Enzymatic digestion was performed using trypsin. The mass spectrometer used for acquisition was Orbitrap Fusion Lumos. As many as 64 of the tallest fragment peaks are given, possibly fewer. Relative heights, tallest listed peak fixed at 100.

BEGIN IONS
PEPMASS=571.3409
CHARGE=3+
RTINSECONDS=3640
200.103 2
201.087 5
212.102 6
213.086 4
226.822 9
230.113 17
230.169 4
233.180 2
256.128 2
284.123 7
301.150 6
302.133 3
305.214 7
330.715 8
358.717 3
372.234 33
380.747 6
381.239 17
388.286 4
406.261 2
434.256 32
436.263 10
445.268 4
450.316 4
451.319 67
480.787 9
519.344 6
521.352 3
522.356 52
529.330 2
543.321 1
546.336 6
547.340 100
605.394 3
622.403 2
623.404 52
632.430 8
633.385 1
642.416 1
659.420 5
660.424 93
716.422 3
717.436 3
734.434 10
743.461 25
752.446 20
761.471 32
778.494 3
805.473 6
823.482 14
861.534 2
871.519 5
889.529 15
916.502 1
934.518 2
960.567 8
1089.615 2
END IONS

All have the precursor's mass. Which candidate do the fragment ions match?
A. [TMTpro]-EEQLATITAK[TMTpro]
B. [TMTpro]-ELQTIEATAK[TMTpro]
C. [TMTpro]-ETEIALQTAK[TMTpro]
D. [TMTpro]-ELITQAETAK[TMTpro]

Candidate D.

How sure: 99%
Matched peaks: internal QA 200.103, internal AE 201.087, internal TQ-H2O 212.102, internal TQ 230.113, internal AET-H2O 284.123, internal TQA 301.150, internal AET 302.133, tag ion 305.214, a1 406.261, b1 434.256, y1 451.319, a2 519.344, y2 522.356, b2-H2O 529.330, b2 547.340, y3-H2O 605.394, y3 623.404, a3 632.430, b3-H2O 642.416, b3 660.424, y4-H2O 734.434, b4-H2O 743.461, y4 752.446, b4 761.471, y5-H2O 805.473, y5 823.482, a5 861.534, b5-H2O 871.519, b5 889.529, y6-NH3 934.518, b6 960.567, b7 1089.615